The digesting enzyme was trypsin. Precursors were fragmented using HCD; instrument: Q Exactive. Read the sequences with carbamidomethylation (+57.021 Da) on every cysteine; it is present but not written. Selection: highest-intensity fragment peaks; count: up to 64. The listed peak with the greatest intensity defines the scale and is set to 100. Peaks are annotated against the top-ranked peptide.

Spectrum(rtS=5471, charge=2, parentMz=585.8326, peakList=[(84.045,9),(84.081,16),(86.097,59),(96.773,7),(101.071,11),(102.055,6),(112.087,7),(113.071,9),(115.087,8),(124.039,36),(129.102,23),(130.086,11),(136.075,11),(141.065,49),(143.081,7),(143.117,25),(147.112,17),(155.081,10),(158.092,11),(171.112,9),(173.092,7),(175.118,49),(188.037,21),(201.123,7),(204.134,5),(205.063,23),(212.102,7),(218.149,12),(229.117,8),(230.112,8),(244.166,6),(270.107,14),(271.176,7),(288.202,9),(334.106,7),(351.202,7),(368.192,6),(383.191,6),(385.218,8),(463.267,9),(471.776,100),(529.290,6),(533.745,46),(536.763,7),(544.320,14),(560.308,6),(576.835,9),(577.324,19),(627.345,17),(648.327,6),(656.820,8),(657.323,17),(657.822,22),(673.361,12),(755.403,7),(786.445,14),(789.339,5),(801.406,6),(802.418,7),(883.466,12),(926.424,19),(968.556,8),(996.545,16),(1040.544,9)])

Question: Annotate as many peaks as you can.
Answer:
175.118: y1+
288.202: y2+
544.320: y4+
673.361: y5+
786.445: y6+
471.776: y7++
529.290: y8++
229.117: b2+
385.218: b3+
627.345: b5+
755.403: b6+
883.466: b7+
996.545: b8+
158.092: y1-NH3+
271.176: y2-NH3+
463.267: y7-NH3++
1040.544: y8-NH3+
368.192: b3-NH3+
201.123: a2+
968.556: a8+
577.324: prec-NH3++
84.045: imm. E-H2O
86.097: imm. L/I
101.071: imm. Q
102.055: imm. E
112.087: imm. R-NH3

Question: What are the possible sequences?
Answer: IDRIEQQLR - almost certain, 99%

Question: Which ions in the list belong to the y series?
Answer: y1, y2, y4, y5, y6, y7 and y8.

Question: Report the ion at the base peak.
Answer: The signal at m/z 471.776 corresponds to y7++, namely the last 7 residues (RIEQQLR), charge 2+.